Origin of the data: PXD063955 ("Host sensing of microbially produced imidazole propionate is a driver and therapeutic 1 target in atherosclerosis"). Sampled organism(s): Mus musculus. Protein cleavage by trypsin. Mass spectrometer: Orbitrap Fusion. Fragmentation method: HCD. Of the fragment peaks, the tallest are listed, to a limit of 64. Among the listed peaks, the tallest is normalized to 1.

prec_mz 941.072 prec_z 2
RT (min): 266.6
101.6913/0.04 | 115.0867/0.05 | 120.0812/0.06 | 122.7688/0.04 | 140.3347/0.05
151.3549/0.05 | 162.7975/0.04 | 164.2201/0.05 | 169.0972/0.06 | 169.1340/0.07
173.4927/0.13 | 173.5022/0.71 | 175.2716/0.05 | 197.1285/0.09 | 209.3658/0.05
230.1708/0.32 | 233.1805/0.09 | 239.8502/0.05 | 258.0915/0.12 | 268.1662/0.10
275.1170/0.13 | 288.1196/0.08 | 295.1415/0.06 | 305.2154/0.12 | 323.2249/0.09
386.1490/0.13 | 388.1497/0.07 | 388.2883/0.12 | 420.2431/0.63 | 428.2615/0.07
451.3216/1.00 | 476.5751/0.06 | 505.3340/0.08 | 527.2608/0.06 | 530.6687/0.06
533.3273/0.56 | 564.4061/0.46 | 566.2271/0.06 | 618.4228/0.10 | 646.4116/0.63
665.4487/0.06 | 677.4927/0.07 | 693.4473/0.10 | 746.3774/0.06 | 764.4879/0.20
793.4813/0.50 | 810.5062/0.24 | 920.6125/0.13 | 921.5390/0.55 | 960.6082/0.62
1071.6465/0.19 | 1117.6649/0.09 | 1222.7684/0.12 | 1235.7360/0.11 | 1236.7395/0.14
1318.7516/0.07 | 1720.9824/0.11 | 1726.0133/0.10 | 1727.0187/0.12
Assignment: [+304.2071]-DLLFQPVAELK[+304.2071], high, 99%
Theoretical neutral mass: 1880.1268 Da; Matched intensity: 62%; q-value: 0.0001; Protein's organism: Mus musculus
Fragment assignments: y1 = 451.3216; b1 = 420.2431; b3 = 646.4116; y6 = 960.6082; b2 = 533.3273; b5 = 921.5390; b4 = 793.4813; y2 = 564.4061; y4 = 764.4879; y7-NH3 = 1071.6465; y8 isotope = 1236.7395; whole tag = 305.2154; y8 = 1235.7360; a3 = 618.4228; int PVA = 268.1662; y3 = 693.4473; b7 = 1117.6649; int PV = 197.1285; a2 = 505.3340; int PV-CO = 169.1340; imm F = 120.0812